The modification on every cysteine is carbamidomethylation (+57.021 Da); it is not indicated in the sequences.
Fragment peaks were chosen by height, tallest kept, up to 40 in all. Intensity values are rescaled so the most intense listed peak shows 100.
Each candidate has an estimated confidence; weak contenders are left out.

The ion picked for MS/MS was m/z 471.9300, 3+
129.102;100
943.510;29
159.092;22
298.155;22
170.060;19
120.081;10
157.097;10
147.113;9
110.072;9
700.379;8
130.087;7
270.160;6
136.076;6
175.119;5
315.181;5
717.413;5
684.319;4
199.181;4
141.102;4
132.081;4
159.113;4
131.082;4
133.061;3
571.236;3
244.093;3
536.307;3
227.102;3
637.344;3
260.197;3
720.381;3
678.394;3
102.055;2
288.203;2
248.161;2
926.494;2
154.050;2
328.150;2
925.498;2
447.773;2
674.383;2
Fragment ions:
* 147.113 = y(1) +K
* 260.197 = y(2) +L
* 717.413 = y(6)
* 943.510 = y(8) +PE
* 536.307 = y(9)++ +K
* 157.097 = b(2) +GV
* 130.087 = y(1)-NH3
* 925.498 = y(8)-H2O
* 129.102 = a(2)
* 315.181 = a(3)
* 227.102 = int(PE)
* 244.093 = int(NE)
* 328.150 = int(PET)
* 571.236 = int(PETNE)
* 684.319 = int(PETNEL)
* 102.055 = imm E
* 159.092 = imm W
* 926.494 = y(8)-H2O iso1
Suggested sequence: GVWKPETNELLK
Match probability: 99%
Chemical formula: C65H104N16O19
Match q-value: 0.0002
Protein: Transmembrane protein 38B (tmem38b, A0A8C4GE83)
Organism: Dicentrarchus labrax
Observed mass: 1412.768 Da

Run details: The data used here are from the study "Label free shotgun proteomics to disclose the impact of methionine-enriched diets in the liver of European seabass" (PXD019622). The sample is from Dicentrarchus labrax. Conditions of this sample: material: liver; time: 85 days of feeding. The proteins underwent trypsin digestion. The experiment used Q Exactive as its mass spectrometer.